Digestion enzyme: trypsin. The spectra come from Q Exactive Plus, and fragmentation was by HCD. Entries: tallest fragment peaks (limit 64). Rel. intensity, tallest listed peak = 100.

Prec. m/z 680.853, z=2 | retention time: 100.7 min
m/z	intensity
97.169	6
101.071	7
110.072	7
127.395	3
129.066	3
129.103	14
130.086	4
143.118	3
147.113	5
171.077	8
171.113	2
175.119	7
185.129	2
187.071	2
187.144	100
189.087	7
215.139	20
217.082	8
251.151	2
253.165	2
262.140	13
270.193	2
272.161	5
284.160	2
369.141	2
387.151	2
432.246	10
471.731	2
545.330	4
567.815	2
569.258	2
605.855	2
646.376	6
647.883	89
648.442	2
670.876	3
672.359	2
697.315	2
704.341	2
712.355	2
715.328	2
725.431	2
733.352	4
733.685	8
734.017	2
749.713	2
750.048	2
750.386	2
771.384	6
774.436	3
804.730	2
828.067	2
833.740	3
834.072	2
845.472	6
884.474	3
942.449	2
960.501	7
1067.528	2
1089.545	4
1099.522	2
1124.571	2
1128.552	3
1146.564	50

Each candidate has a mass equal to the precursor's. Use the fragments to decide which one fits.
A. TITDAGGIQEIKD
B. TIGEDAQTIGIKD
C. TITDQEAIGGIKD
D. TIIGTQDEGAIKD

Candidate B, TIGEDAQTIGIKD.

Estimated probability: 99%
Marked peaks: y2 +KD = 262.140 | y4 +GI = 432.246 | y5 +I = 545.330 | y6 +T = 646.376 | y7 +Q = 774.436 | y8 +A = 845.472 | y9 +D = 960.501 | y10 +E = 1089.545 | y11 +G = 1146.564 | b2 +TI = 215.139 | b3 +G = 272.161 | b7 = 715.328 | y11-H2O = 1128.552 | b6-H2O = 569.258 | b7-H2O = 697.315 | a2 = 187.144 | internal-IG-CO = 143.118 | internal-IG = 171.113 | internal-GE = 187.071 | imm. Q = 101.071